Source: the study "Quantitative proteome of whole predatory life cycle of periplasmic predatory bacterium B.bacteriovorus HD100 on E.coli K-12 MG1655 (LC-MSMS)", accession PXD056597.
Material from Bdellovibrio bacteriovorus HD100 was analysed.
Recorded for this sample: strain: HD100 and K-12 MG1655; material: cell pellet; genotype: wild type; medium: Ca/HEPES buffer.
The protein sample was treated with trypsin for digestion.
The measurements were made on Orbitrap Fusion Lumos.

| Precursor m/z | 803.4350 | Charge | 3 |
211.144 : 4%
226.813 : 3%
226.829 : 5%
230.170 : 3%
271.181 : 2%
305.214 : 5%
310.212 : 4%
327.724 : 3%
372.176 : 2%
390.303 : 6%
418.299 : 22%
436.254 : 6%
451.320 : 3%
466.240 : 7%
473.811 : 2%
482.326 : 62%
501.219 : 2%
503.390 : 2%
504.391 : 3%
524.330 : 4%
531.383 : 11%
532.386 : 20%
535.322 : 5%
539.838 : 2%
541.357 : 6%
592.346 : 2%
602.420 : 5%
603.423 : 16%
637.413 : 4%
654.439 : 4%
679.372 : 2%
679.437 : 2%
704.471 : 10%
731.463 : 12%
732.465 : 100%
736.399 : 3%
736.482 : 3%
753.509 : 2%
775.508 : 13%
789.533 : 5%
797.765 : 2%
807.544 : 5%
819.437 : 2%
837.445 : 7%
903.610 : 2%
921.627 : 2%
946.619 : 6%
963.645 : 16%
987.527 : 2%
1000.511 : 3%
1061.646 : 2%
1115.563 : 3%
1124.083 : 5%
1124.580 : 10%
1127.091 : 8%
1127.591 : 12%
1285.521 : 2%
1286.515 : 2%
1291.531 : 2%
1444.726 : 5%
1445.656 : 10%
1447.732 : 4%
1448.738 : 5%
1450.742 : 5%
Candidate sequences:
- [TMTpro]-MVGSGTYNSEDPLVLPIRR (near certain, 99%)
Elemental formula: C99[13C]7H175N27[15N]2O32S
Theoretical neutral mass: 2407.2854 Da
Mass error: -0.9 ppm
Explained intensity: 34%
Cleavages seen: 12 of 18
Protein: Stress response protein (yhbH, Q6MR69)
Location: 155-173
Protein's organism: Bdellovibrio bacteriovorus
Precursor neutral mass: 2407.283 Da
Residues whose order the peaks leave open: N8-E10, P12-L13, P16-R19
Peak assignments:
271.18	y4 2+
305.21	cleaved tag
310.21	int(PLV)
327.72	y5 2+
436.25	b1
473.81	y8-NH3 2+
482.33	y8 2+
524.33	y4-NH3
535.32	b2
539.84	y9 2+
541.36	y4
592.35	b3
637.41	y5-NH3
654.44	y5
679.37	b4
736.40	b5
736.48	y6-NH3
753.51	y6
797.77	precursor-NH3 3+
819.44	b6-H2O
837.45	b6
946.62	y8-NH3
963.65	y8
1000.51	b7
1061.65	y9-NH3
1445.66	b11